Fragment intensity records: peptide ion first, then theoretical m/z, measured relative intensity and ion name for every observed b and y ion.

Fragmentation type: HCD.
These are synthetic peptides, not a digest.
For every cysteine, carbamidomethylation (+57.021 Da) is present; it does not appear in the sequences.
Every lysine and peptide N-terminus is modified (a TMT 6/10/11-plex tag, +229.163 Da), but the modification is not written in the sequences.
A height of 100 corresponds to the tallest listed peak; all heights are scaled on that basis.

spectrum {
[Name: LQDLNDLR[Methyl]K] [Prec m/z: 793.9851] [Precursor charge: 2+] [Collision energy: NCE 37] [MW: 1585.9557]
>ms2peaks
> 343.254 39 <b1>
> 376.276 38 <y1>
> 471.313 18 <b2>
> 501.319 27 <y6^2>
> 546.393 3 <y2>
> 586.340 58 <b3>
> 606.351 5 <b8^2>
> 622.862 5 <y8^2>
> 659.477 100 <y3>
> 699.424 8 <b4>
> 774.503 3 <y4>
> 813.467 9 <b5>
> 888.546 4 <y5>
> 928.494 77 <b6>
> 1001.630 30 <y6>
> 1041.578 6 <b7>
> 1116.657 11 <y7>
> 1211.695 3 <b8>
> 1244.716 14 <y8>
}

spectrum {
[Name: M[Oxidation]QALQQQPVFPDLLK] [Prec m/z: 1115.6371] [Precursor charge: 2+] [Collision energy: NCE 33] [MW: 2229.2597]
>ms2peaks
> 376.276 74 <y1>
> 377.206 12 <b1>
> 489.360 24 <y2>
> 505.264 12 <b2>
> 576.301 21 <b3>
> 602.444 74 <y3>
> 689.385 24 <b4>
> 717.471 5 <y4>
> 814.524 100 <y5>
> 817.444 21 <b5>
> 945.503 19 <b6>
> 961.592 33 <y6>
> 1060.660 5 <y7>
> 1073.561 33 <b7>
> 1157.713 71 <y8>
> 1269.682 7 <b9>
> 1285.772 7 <y9>
> 1413.830 5 <y10>
> 1416.751 7 <b10>
> 1541.889 5 <y11>
}

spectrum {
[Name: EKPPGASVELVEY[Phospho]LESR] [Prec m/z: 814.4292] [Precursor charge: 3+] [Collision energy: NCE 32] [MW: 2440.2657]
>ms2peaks
> 175.119 18 <y1>
> 262.151 45 <y2>
> 358.739 27 <b2^2>
> 359.213 11 <b1>
> 391.194 8 <y3>
> 407.265 9 <b3^2>
> 484.302 16 <b5^2>
> 488.213 4 <y7^2>
> 519.821 31 <b6^2>
> 563.337 42 <b7^2>
> 612.871 40 <b8^2>
> 677.393 100 <b9^2>
> 716.471 17 <b2>
> 733.935 57 <b10^2>
> 747.307 16 <y5>
> 783.469 43 <b11^2>
> 847.990 24 <b12^2>
> 863.408 13 <y15^2>
> 876.350 25 <y6>
> 969.505 11 <b13^2>
> 975.418 23 <y7>
> 1038.635 4 <b6>
> 1042.037 6 <y16^2>
> 1088.502 20 <y8>
> 1090.568 10 <b15^2>
> 1134.084 6 <b16^2>
> 1217.545 12 <y9>
> 1224.735 4 <b8>
}

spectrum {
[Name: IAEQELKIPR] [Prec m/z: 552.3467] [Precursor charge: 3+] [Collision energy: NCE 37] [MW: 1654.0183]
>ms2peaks
> 175.119 22 <y1>
> 272.172 33 <y2>
> 343.254 24 <b1>
> 371.760 5 <y4^2>
> 385.256 10 <y3>
> 414.291 19 <b2>
> 428.303 43 <y5^2>
> 492.824 4 <y6^2>
> 543.334 39 <b3>
> 556.853 34 <y7^2>
> 621.374 11 <y8^2>
> 635.892 100 <b7^2>
> 656.893 54 <y9^2>
> 671.393 19 <b4>
> 692.434 40 <b8^2>
> 740.961 21 <b9^2>
> 800.435 30 <b5>
> 855.598 5 <y5>
> 913.519 7 <b6>
> 984.640 3 <y6>
> 1112.699 4 <y7>
> 1241.741 2 <y8>
> 1312.779 4 <y9>
}

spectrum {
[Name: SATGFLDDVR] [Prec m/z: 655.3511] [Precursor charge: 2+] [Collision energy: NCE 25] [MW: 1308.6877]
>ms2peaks
> 175.119 5 <y1>
> 274.187 100 <y2>
> 317.202 3 <b1>
> 388.239 2 <b2>
> 389.214 10 <y3>
> 489.287 3 <b3>
> 546.308 2 <b4>
> 693.377 4 <b5>
> 806.461 2 <b6>
> 821.415 1 <y7>
> 921.488 7 <b7>
> 993.500 1 <y9>
> 1036.515 47 <b8>
> 1135.583 2 <b9>
}

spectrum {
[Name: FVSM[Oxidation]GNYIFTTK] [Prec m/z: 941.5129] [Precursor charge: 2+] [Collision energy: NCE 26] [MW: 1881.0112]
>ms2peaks
> 376.276 66 <y1>
> 377.239 88 <b1>
> 476.307 100 <b2>
> 477.323 60 <y2>
> 563.339 28 <b3>
> 578.371 63 <y3>
> 703.863 2 <y10^2>
> 710.374 23 <b4>
> 725.440 72 <y4>
> 753.397 5 <y11^2>
> 767.396 8 <b5>
> 838.524 23 <y5>
> 881.439 14 <b6>
> 1001.587 9 <y6>
> 1044.502 11 <b7>
> 1115.630 5 <y7>
> 1157.586 16 <b8>
> 1172.651 14 <y8>
> 1304.655 7 <b9>
> 1319.687 2 <y9>
> 1405.702 3 <b10>
> 1406.719 11 <y10>
> 1505.787 4 <y11>
> 1506.750 3 <b11>
}

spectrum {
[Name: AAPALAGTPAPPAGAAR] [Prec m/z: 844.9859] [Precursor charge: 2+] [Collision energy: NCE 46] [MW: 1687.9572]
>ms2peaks
> 175.119 27 <y1>
> 246.156 4 <y2>
> 301.207 100 <b1>
> 317.193 2 <y3>
> 372.244 47 <b2>
> 374.215 4 <y4>
> 445.252 2 <y5>
> 469.297 9 <b3>
> 483.262 8 <y11^2>
> 540.334 30 <b4>
> 542.305 5 <y6>
> 639.357 10 <y7>
> 653.418 14 <b5>
> 710.394 1 <y8>
> 724.456 5 <b6>
> 781.477 5 <b7>
> 807.447 6 <y9>
> 882.525 1 <b8>
> 965.516 1 <y11>
}

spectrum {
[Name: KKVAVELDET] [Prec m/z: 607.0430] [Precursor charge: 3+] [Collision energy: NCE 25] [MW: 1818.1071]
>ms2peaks
> 120.066 30 <y1>
> 249.108 6 <y2>
> 364.135 3 <y3>
> 477.219 3 <y4>
> 522.381 12 <b3^2>
> 557.899 9 <b4^2>
> 671.955 45 <b6^2>
> 728.497 42 <b7^2>
> 786.010 100 <b8^2>
> 850.532 70 <b9^2>
}

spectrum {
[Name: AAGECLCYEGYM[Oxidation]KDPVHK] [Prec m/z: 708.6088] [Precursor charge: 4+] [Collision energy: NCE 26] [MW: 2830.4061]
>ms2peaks
> 257.171 39 <y2^2>
> 355.232 100 <y4^2>
> 376.276 19 <y1>
> 513.335 37 <y2>
> 516.958 19 <y9^3>
> 558.308 19 <b4>
> 559.973 15 <y10^3>
> 591.374 13 <y6^2>
> 614.327 15 <y11^3>
> 664.892 13 <y7^2>
> 705.365 28 <y13^3>
> 718.339 39 <b5>
> 746.423 17 <y8^2>
> 774.934 69 <y9^2>
> 819.386 13 <b17^3>
> 831.423 41 <b6>
> 839.455 50 <y10^2>
> 920.987 37 <y11^2>
> 991.454 22 <b7>
> 1001.002 19 <y12^2>
> 1061.986 50 <b14^2>
> 1160.047 6 <b16^2>
}